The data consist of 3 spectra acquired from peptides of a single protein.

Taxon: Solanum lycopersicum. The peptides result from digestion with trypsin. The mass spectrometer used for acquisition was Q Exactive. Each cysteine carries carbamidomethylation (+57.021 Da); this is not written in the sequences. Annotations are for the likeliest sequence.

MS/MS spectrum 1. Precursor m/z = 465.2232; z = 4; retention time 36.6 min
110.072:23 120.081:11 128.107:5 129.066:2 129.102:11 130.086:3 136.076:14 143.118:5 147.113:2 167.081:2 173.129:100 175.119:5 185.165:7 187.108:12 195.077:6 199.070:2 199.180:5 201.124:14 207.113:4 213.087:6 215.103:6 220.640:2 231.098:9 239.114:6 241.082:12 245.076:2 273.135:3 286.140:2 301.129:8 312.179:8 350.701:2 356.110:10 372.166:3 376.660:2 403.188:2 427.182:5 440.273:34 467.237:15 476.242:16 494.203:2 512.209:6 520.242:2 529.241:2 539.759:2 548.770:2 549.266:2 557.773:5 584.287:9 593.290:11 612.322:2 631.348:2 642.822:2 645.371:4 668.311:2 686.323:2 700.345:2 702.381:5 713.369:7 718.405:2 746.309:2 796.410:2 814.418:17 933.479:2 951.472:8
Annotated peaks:
147.113  y1 +K
440.273  y3 +HR
220.640  y3^2+
612.322  y5 +GD
713.369  y6 +T
814.418  y7 +T
951.472  y8 +H
476.242  y8^2+
557.773  y9^2+ +Y
593.290  y10^2+ +A
642.822  y11^2+ +V
700.345  y12^2+ +D
201.124  b2 +SL
129.102  y1-18
130.086  y1-17
796.410  y7-18
548.770  y9-18^2+
549.266  y9-17^2+
584.287  y10-18^2+
173.129  a2
187.108  int DV-28
215.103  int DV
239.114  int HT
245.076  int ED
273.135  int YH-28
286.140  int DVA
301.129  int YH
372.166  int AYH
110.072  immonium H
136.076  immonium Y
Peptide call: SLEEDVAYHTTGDHRK (99%)

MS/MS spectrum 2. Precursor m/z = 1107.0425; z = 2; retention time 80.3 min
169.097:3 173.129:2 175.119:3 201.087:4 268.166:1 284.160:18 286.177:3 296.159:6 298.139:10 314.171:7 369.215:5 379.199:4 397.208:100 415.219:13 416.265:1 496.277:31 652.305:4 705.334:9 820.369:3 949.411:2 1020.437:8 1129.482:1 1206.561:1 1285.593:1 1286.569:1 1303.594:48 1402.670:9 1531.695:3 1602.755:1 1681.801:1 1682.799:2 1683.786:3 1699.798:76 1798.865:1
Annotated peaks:
175.119  y1 +R
416.265  y3 +QL
705.334  y5 +CE
820.369  y6 +D
949.411  y7 +E
1020.437  y8 +A
1206.561  y10 +SV
1303.594  y11 +P
652.305  y11^2+
1402.670  y12 +V
1531.695  y13 +E
1602.755  y14 +A
1699.798  y15 +P
1798.865  y16 +V
201.087  b2 +[Acetyl]-AS
314.171  b3 +L
415.219  b4 +T
1285.593  y11-18
1286.569  y11-17
1681.801  y15-18
1682.799  y15-17
296.159  b3-18
397.208  b4-18
496.277  b5-18
286.177  a3
169.097  int PA
268.166  int VPA
284.160  int VPS
298.139  int PAE
369.215  int TVPA
Peptide call: [Acetyl]-ASLTVPAEVPSVAEDCEQLR (99%)

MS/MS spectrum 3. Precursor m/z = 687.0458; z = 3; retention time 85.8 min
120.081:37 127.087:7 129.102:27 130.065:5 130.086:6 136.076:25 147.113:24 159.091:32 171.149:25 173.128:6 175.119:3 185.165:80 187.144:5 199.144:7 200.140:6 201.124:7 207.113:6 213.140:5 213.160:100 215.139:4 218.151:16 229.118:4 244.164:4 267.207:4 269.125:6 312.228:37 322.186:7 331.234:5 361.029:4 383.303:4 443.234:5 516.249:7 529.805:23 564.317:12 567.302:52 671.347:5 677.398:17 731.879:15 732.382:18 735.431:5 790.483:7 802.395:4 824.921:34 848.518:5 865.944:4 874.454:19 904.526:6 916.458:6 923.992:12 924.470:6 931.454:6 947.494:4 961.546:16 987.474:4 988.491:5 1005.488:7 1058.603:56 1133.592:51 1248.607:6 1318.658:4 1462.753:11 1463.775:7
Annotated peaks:
147.113  y1 +K
218.151  y2 +A
331.234  y3 +L
1133.592  y10
567.302  y10^2+
1462.753  y13 +TLD
731.879  y13^2+
824.921  y14^2+ +W
874.454  y15^2+ +V
923.992  y16^2+ +V
213.160  b2 +LV
312.228  b3 +V
129.102  y1-18
130.086  y1-17
200.140  y2-18
201.124  y2-17
947.494  y8-18
865.944  y15-17^2+
185.165  a2
171.149  int VV-28
187.144  int TL-28
199.144  int VV
215.139  int TL
229.118  int LD
136.076  immonium Y
159.091  immonium W
732.382  y13^2+ iso1
Peptide call: LVVVWTLDPAERDAYLAK (99%)

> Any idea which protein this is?
Annexin (AN34, O81536).

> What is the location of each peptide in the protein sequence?
ASLTVPAEVPSVAEDCEQLR (2-21), LVVVWTLDPAERDAYLAK (76-93), SLEEDVAYHTTGDHRK (132-147).

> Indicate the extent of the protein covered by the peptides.
17%, that is 54 of 314 residues.